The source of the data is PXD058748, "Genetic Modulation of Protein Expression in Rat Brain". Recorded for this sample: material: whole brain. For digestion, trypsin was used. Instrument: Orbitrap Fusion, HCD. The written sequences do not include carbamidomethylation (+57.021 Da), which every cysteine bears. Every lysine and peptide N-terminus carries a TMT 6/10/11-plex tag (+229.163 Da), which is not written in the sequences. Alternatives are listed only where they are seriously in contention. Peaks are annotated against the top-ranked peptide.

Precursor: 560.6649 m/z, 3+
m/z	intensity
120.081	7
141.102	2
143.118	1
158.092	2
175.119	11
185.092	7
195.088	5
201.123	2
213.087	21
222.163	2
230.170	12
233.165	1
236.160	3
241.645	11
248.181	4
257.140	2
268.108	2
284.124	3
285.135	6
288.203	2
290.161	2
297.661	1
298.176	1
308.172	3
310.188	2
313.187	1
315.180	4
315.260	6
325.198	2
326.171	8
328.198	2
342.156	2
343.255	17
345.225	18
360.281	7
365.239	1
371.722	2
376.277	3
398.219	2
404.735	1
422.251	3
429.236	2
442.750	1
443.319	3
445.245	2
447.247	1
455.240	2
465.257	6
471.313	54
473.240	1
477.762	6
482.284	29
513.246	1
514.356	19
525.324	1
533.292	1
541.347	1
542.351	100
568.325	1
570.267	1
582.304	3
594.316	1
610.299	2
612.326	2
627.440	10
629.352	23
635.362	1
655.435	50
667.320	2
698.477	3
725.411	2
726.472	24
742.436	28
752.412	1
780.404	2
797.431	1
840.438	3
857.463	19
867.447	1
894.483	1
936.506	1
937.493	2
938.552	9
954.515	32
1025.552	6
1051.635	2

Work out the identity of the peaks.
175.119 is y1 +R | 288.203 is y2 +L | 345.225 is y3 +G | 482.284 is y4 +H | 241.645 is y4++ | 629.352 is y5 +F | 315.180 is y5++ | 742.436 is y6 +L | 371.722 is y6++ | 857.463 is y7 +D | 429.236 is y7++ | 954.515 is y8 +P | 477.762 is y8++ | 1025.552 is y9 +A | 343.255 is b1 +L | 471.313 is b2 +Q | 542.351 is b3 +A | 655.435 is b4 +L | 726.472 is b5 +A | 938.552 is b7 +PD | 1051.635 is b8 +L | 158.092 is y1-NH3 | 328.198 is y3-NH3 | 465.257 is y4-NH3 | 612.326 is y5-NH3 | 725.411 is y6-NH3 | 840.438 is y7-NH3 | 936.506 is y8-H2O | 937.493 is y8-NH3 | 525.324 is b3-NH3 | 315.260 is a1 | 443.319 is a2 | 514.356 is a3 | 627.440 is a4 | 698.477 is a5 | 185.092 is int. PD-CO | 195.088 is int. HG | 213.087 is int. PD | 257.140 is int. FH-CO | 284.124 is int. APD | 285.135 is int. FH | 308.172 is int. HGL | 313.187 is int. QAL | 326.171 is int. PDL | 342.156 is int. FHG | 398.219 is int. LFH | 455.240 is int. LFHG | 473.240 is int. PDLF | 513.246 is int. DLFH | 610.299 is int. PDLFH | 667.320 is int. PDLFHG | 120.081 is Imm-F | 230.170 is cleaved tag

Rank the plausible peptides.
LQALAPDLFHGLR
ID confidence: firm

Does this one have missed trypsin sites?
No site was missed.

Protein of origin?
Leucine-rich repeat transmembrane neuronal protein 1 (Lrrtm1, D4A6D8), residues 149 to 161.

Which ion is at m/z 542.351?
The peak at m/z 542.351 is the ion b3, which here means the first 3 residues (LQA), charge 1+.

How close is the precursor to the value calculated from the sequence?
With a calculated m/z of 560.6647, the error comes to +0.4 ppm.